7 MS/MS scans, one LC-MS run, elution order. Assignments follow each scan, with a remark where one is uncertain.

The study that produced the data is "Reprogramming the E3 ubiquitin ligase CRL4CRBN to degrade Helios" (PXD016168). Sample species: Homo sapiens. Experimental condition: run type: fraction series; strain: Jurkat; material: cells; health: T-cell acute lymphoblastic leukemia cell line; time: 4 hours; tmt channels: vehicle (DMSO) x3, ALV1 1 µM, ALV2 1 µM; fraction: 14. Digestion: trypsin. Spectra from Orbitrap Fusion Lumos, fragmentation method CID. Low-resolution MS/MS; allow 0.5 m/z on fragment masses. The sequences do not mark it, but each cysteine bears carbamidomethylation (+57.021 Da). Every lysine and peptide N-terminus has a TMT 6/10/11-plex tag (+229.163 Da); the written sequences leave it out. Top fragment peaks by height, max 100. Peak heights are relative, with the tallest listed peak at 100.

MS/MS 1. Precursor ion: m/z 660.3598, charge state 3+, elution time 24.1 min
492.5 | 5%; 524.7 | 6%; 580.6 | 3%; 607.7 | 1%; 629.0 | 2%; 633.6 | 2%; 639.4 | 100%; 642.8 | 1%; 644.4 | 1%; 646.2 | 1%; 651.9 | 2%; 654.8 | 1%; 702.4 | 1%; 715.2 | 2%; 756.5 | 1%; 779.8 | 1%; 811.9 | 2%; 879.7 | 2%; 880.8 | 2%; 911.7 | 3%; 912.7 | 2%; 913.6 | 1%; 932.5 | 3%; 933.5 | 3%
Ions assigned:
| m/z | ion |
|---|---|
| 524.7 | y7++ |
| 629.0 | b9++ |
| 639.4 | y9++ |
| 932.5 | b6 |
Candidate peptides:
- QSQETEARPSIM[+15.9949]K - 90%
Backbone bonds with an ion: 3 of 12
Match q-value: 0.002
Species: Homo sapiens

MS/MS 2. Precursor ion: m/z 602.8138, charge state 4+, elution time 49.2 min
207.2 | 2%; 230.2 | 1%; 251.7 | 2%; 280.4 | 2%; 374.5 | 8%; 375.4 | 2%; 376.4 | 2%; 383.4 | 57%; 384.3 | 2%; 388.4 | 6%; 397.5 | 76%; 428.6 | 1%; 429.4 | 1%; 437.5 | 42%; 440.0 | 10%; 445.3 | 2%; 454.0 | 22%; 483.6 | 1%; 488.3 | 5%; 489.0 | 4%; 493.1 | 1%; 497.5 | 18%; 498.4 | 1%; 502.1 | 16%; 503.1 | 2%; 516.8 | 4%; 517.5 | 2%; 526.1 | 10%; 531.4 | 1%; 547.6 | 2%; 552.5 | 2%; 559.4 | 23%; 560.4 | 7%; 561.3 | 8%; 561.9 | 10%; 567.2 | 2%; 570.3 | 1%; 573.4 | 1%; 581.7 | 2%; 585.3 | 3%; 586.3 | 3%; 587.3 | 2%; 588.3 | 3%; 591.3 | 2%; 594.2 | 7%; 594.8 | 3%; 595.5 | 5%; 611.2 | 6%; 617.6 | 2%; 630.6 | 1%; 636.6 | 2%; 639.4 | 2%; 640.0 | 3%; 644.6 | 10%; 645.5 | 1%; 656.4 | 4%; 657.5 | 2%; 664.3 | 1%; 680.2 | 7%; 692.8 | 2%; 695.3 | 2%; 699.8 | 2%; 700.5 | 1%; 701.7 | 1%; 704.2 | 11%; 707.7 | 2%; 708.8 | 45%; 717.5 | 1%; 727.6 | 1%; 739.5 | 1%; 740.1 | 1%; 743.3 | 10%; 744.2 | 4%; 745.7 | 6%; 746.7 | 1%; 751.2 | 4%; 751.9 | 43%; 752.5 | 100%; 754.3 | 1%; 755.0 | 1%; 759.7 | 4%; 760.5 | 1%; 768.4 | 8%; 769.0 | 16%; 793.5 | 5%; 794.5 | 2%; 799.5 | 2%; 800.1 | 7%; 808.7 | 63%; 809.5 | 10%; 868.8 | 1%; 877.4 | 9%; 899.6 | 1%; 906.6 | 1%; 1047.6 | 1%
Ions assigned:
| m/z | ion |
|---|---|
| 397.5 | b6++ |
| 437.5 | y7++ |
| 454.0 | b7++ or y12+++ |
| 497.5 | b8++ |
| 502.1 | b3 or y8++ |
| 526.1 | b9++ |
| 559.4 | b4 |
| 560.4 | b4 13C |
| 561.3 | b10++ |
| 594.8 | y10++ |
| 644.6 | y11++ |
| 656.4 | b5 |
| 657.5 | b5 13C |
| 704.2 | b13++ |
| 708.8 | y13++ |
| 751.9 | y14++ |
| 768.4 | b14++ |
| 793.5 | b6 |
| 794.5 | b6 13C |
| 808.7 | y15++ |
| 877.4 | y16++ |
Candidate peptides:
- SQGGPHLSGAVGEEIRPSMNR - 99%
Backbone bonds with an ion: 10 of 20
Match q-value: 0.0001
Species: Homo sapiens

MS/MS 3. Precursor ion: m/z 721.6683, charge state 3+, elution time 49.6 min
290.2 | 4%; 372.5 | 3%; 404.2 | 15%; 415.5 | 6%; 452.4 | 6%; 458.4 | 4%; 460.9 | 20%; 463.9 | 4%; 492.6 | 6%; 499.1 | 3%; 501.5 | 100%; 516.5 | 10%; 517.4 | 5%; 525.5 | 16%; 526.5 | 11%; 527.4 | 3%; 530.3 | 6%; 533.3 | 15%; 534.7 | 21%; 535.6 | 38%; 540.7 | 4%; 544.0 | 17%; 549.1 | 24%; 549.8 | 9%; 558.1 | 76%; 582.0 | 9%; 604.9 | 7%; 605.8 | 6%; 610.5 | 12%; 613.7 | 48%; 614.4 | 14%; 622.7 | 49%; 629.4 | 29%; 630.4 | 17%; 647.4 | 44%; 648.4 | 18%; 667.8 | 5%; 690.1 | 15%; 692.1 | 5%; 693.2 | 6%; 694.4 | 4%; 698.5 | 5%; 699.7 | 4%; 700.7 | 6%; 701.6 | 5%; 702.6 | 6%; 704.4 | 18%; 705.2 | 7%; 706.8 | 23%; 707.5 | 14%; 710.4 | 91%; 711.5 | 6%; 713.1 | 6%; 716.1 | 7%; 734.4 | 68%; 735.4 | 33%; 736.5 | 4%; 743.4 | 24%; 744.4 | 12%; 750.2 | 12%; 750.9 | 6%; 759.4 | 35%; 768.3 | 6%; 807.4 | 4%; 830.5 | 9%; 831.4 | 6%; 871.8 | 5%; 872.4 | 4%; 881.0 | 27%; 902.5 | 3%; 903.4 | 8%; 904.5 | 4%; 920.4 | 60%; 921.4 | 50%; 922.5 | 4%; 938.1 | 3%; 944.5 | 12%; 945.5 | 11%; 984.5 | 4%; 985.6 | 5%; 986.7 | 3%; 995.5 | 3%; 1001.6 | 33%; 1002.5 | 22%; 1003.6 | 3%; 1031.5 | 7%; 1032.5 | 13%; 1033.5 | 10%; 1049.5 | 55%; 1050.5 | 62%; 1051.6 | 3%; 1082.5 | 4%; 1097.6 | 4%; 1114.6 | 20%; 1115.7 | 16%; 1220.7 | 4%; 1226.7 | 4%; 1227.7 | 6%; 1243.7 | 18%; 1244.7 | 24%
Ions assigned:
| m/z | ion |
|---|---|
| 290.2 | y2 |
| 404.2 | y3 |
| 460.9 | y7++ |
| 501.5 | b8++ |
| 525.5 | y8++ |
| 530.3 | b3 |
| 533.3 | y4 |
| 558.1 | b9++ |
| 582.0 | y9++ |
| 610.5 | y10++ |
| 622.7 | b10++ |
| 629.4 | b4 |
| 647.4 | y5 |
| 648.4 | y5 13C |
| 734.4 | y6 |
| 735.4 | y6 13C |
| 743.4 | b5 |
| 744.4 | b5 13C |
| 830.5 | b6 |
| 902.5 | y7-H2O |
| 903.4 | y7-NH3 |
| 904.5 | y7-NH3 13C |
| 920.4 | y7 |
| 944.5 | b7 |
| 984.5 | b8-NH3 |
| 1001.6 | b8 |
| 1002.5 | b8 13C |
| 1031.5 | y8-H2O |
| 1032.5 | y8-NH3 |
| 1033.5 | y8-NH3 13C |
| 1049.5 | y8 |
| 1097.6 | b9-NH3 |
| 1114.6 | b9 |
| 1115.7 | b9 13C |
| 1226.7 | b10-NH3 |
| 1243.7 | b10 |
Candidate peptides:
- ANDVNSNGIEWSNENDR - 99%
Backbone bonds with an ion: 13 of 16
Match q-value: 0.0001
Species: Homo sapiens

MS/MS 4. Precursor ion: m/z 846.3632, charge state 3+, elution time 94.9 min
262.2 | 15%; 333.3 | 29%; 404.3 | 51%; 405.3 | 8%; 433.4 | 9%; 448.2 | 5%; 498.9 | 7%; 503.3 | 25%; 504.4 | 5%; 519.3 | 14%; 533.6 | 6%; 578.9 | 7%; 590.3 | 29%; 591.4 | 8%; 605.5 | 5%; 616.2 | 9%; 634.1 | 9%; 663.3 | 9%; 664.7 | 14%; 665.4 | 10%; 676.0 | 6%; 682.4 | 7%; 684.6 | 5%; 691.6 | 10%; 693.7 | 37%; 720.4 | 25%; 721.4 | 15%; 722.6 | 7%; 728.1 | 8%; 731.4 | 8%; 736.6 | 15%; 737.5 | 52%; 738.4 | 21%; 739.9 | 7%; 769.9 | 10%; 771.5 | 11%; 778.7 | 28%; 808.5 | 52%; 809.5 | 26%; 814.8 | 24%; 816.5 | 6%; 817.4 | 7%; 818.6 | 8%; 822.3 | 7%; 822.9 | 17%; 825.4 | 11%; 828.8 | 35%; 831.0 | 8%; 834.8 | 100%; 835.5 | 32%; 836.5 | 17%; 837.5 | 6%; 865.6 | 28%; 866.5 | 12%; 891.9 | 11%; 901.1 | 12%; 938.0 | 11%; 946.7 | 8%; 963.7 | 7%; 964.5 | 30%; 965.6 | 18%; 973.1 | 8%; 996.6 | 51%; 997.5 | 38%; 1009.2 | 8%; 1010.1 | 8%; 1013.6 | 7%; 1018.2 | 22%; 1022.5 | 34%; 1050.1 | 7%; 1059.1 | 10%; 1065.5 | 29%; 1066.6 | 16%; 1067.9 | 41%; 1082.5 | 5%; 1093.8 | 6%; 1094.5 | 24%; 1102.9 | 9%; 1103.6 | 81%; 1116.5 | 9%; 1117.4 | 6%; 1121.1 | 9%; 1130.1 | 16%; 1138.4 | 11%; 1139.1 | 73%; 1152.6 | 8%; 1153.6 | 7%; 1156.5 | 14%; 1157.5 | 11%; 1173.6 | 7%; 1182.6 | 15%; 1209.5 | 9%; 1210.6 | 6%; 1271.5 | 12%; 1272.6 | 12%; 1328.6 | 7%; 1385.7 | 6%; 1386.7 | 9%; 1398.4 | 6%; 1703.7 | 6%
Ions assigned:
| m/z | ion |
|---|---|
| 262.2 | y2 |
| 333.3 | y3 |
| 404.3 | y4 |
| 405.3 | y4 13C |
| 448.2 | b2 |
| 498.9 | b8++ |
| 503.3 | y5 |
| 504.4 | y5 13C |
| 519.3 | b3 |
| 578.9 | b9++ |
| 590.3 | b4 |
| 591.4 | b4 13C |
| 605.5 | y12++ |
| 634.1 | y13++ |
| 663.3 | y6 |
| 664.7 | b11++ |
| 682.4 | y14-H2O++ |
| 691.6 | y14++ |
| 693.7 | b12++ |
| 720.4 | y7 |
| 721.4 | y7 13C |
| 728.1 | b13-H2O++ |
| 737.5 | b5 |
| 738.4 | b5 13C |
| 771.5 | y15++ |
| 808.5 | b6 |
| 809.5 | b6 13C |
| 817.4 | y8-H2O |
| 835.5 | y8 |
| 836.5 | y8 13C |
| 865.6 | b7 or y17++ |
| 891.9 | y18-H2O++ |
| 901.1 | y18++ |
| 938.0 | b17++ |
| 964.5 | y9 |
| 965.6 | y9 13C |
| 996.6 | b8 |
| 997.5 | b8 13C |
| 1009.2 | b18-H2O++ |
| 1018.2 | b18++ |
| 1065.5 | y10 |
| 1066.6 | y10 13C |
| 1102.9 | b20++ |
| 1152.6 | y11 |
| 1153.6 | y11 13C |
| 1156.5 | b9 |
| 1157.5 | b9 13C |
| 1209.5 | y12 |
| 1210.6 | y12 13C |
| 1271.5 | b10 |
| 1328.6 | b11 |
| 1385.7 | b12 |
Candidate peptides:
- SMAAFAGMCDGGSTEDGCVAASR - 99%
Backbone bonds with an ion: 19 of 22
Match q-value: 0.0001
Species: Homo sapiens

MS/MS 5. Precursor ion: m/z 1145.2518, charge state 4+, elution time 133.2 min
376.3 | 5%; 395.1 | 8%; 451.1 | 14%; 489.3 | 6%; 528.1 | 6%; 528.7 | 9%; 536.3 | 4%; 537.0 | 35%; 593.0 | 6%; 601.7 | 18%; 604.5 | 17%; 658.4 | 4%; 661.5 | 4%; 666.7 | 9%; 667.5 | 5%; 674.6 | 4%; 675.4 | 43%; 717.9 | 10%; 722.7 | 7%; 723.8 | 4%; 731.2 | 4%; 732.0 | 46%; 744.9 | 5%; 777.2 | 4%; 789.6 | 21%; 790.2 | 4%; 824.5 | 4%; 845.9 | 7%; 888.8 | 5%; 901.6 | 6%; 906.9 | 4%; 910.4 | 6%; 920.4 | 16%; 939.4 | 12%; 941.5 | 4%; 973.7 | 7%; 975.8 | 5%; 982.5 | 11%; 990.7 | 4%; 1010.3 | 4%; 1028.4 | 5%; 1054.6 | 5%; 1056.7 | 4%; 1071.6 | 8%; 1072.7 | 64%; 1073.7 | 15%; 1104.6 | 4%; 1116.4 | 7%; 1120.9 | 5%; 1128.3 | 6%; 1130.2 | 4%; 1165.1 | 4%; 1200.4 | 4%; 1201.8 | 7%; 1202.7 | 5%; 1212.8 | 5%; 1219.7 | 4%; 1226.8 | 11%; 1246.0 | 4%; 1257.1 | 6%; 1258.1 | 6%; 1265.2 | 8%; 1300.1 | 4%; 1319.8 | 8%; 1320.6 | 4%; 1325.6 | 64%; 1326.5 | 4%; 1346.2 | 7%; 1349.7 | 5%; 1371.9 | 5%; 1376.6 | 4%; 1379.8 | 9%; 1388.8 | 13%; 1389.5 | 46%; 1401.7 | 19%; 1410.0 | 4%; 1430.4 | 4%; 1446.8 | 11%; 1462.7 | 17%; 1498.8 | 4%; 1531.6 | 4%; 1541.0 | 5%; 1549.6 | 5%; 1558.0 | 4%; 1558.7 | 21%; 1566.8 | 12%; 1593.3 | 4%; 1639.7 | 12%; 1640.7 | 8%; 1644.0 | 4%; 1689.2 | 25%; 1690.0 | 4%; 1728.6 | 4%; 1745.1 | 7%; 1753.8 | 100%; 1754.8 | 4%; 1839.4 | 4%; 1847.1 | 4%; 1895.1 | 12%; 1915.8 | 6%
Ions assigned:
| m/z | ion |
|---|---|
| 376.3 | y1 |
| 489.3 | y2 |
| 537.0 | y8++ |
| 601.7 | y9++ or b8++ |
| 604.5 | y3 |
| 675.4 | y4 |
| 732.0 | b10++ |
| 789.6 | y5 |
| 888.8 | y6 |
| 941.5 | b6-H2O |
| 975.8 | y7 |
| 1054.6 | y8-H2O |
| 1072.7 | y8 |
| 1165.1 | b17++ |
| 1201.8 | y9 |
| 1300.1 | y21++ |
| 1346.2 | b20++ |
| 1349.7 | b9 |
| 1462.7 | b10 |
| 1498.8 | y12-H2O |
| 1558.7 | y25++ |
| 1639.7 | b25++ |
| 1689.2 | b26++ or y27++ |
| 1895.1 | b30++ |
Candidate peptides:
- HFSEDNNEM[+15.9949]IPMECDSFCSDQNESEVEPSVNADLK - 65%
- HFSEDNNEMIPM[+15.9949]ECDSFCSDQNESEVEPSVNADLK - 30%
Too few site-determining ions to place the modification firmly.
Species: Homo sapiens

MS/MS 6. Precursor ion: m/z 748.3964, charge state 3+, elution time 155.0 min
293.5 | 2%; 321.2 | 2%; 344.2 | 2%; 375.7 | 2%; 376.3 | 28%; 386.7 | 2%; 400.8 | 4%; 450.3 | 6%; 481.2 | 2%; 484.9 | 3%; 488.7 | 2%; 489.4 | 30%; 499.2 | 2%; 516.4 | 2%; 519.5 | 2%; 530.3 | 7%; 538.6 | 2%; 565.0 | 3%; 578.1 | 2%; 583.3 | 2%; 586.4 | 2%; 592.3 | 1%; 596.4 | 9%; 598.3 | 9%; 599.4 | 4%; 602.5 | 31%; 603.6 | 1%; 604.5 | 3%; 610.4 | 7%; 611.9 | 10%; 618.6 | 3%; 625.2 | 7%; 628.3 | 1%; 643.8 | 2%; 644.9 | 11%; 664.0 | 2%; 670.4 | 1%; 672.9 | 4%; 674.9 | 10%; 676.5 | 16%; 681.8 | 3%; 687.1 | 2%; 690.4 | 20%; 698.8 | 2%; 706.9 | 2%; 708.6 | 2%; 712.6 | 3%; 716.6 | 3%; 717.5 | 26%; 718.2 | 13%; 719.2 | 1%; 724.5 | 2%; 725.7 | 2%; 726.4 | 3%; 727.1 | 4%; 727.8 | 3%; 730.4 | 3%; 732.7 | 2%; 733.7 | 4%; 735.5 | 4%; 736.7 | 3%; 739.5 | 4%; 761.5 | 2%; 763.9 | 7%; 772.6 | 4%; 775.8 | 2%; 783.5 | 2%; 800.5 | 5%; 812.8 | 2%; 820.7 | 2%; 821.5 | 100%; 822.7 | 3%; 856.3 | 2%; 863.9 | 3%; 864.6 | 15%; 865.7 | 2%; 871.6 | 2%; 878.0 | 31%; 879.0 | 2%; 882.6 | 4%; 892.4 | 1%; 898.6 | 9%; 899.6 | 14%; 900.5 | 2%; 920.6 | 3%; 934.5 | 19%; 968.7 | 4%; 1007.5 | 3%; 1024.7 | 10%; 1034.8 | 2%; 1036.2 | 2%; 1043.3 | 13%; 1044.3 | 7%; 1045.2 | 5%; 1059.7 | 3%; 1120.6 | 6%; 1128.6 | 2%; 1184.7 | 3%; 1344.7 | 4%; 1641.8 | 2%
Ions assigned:
| m/z | ion |
|---|---|
| 344.2 | b4++ |
| 376.3 | y1 |
| 400.8 | b5++ |
| 450.3 | b6++ |
| 489.4 | y2 |
| 530.3 | b7++ |
| 602.5 | y3 |
| 603.6 | y3 13C |
| 610.4 | b8++ |
| 672.9 | y8++ |
| 690.4 | b9++ |
| 717.5 | y4 |
| 763.9 | b10++ |
| 800.5 | b5 |
| 821.5 | b11++ |
| 864.6 | y5 |
| 865.7 | y5 13C |
| 871.6 | a6 |
| 878.0 | b12++ |
| 882.6 | b6-NH3 |
| 899.6 | b6 |
| 900.5 | b6 13C |
| 920.6 | y13-H2O++ |
| 934.5 | b13++ |
| 1024.7 | y6 |
| 1059.7 | b7 |
| 1184.7 | y7 |
| 1344.7 | y8 |
| 1641.8 | b11 |
Candidate peptides:
- RAETLVCCCFDLLK - 99%
Backbone bonds with an ion: 10 of 13
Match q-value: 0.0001
Species: Homo sapiens

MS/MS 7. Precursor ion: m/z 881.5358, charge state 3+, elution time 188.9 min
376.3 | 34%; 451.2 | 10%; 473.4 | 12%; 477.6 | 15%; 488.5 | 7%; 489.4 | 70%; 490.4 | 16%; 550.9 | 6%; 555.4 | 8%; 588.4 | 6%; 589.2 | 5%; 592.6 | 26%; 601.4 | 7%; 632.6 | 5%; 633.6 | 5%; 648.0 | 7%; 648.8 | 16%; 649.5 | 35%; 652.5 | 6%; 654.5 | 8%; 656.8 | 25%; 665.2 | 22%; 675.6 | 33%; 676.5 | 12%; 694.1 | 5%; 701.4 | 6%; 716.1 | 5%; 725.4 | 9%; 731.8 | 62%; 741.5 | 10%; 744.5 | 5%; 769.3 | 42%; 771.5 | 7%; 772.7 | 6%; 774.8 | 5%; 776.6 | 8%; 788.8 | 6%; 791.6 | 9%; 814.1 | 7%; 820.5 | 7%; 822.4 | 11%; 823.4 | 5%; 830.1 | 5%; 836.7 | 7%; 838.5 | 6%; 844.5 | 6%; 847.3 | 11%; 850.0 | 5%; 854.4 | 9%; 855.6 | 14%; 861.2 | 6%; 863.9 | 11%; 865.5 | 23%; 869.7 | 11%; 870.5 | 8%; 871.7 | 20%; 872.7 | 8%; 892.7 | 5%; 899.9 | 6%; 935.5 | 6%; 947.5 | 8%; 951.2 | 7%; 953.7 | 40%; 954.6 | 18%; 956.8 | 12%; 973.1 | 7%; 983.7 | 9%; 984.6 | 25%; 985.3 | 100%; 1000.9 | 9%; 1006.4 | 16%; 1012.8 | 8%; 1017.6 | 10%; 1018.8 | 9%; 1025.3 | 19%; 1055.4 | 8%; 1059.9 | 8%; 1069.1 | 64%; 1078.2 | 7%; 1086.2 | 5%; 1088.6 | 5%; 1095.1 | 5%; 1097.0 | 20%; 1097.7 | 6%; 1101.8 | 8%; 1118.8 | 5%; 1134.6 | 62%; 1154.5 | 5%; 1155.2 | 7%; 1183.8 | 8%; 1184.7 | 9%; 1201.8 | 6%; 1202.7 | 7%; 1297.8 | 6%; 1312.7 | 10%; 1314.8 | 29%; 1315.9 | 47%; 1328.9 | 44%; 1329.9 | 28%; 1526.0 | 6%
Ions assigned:
| m/z | ion |
|---|---|
| 376.3 | y1 |
| 477.6 | b7++ |
| 489.4 | y2 |
| 490.4 | y2 13C |
| 588.4 | y3 |
| 665.2 | y10++ |
| 675.6 | y4 |
| 676.5 | y4 13C |
| 741.5 | b5 |
| 854.4 | b6 |
| 953.7 | b7 |
| 954.6 | b7 13C |
| 984.6 | b16++ |
| 1017.6 | y7 |
| 1101.8 | y8-NH3 |
| 1118.8 | y8 |
| 1134.6 | b19++ |
| 1183.8 | b9-H2O |
| 1184.7 | b9-NH3 |
| 1201.8 | b9 |
| 1314.8 | b10 |
| 1328.9 | y10 |
| 1329.9 | y10 13C |
Candidate peptides:
- LNGQVLVFTLPLTDQVSVIK - 99%
Backbone bonds with an ion: 11 of 19
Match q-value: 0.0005
Species: Homo sapiens